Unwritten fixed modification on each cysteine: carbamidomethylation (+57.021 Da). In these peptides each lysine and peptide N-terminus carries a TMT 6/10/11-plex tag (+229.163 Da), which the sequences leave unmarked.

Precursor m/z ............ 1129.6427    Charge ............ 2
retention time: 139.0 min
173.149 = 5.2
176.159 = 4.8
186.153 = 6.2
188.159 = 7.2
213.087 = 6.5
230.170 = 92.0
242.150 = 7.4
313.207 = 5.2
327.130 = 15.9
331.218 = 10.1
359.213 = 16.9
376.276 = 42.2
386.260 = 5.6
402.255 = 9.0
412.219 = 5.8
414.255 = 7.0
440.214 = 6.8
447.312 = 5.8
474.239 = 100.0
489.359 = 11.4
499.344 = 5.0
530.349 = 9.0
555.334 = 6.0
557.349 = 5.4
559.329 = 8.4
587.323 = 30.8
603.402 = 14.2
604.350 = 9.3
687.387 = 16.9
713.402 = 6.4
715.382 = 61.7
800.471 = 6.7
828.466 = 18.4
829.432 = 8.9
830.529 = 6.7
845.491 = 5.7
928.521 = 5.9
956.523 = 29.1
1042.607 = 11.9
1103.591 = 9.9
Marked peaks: [(376.276, "y1"), (489.359, "y2"), (603.402, "y3"), (830.529, "y5"), (1042.607, "y7"), (359.213, "b1"), (474.239, "b2"), (587.323, "b3"), (715.382, "b4"), (828.466, "b5"), (956.523, "b6"), (1103.591, "b7"), (928.521, "y6-NH3"), (331.218, "a1"), (559.329, "a3"), (687.387, "a4"), (800.471, "a5"), (213.087, "int(PD)"), (242.150, "int(IQ)"), (327.130, "int(PDN)"), (440.214, "int(LPDN)"), (230.170, "intact tag")]
Candidate peptides:
1. EDIQIQFLPDNINIK 99%
Modifications: only the fixed ones; Molecular formula: C97[13C]8H170N22[15N]2O30; Intensity explained: 82%; Bonds covered: 12 of 14; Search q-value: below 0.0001; Species: Mus musculus

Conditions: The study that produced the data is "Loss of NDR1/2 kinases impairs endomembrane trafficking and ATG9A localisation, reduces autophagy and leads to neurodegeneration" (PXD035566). Derived from Mus musculus. Sample conditions: strain: C57BL/6J background; material: hippocampus; time: postnatal day 20; extract: total proteome (phospho-enrichment flow-through), high-pH reversed-phase fraction; tmt mix: 5 control and 5 Ndr1/2 double knockout hippocampi; fraction: high-pH fraction 4. Protein digestion was performed with trypsin. Peptides were fragmented with HCD and the spectra were recorded on Orbitrap Eclipse.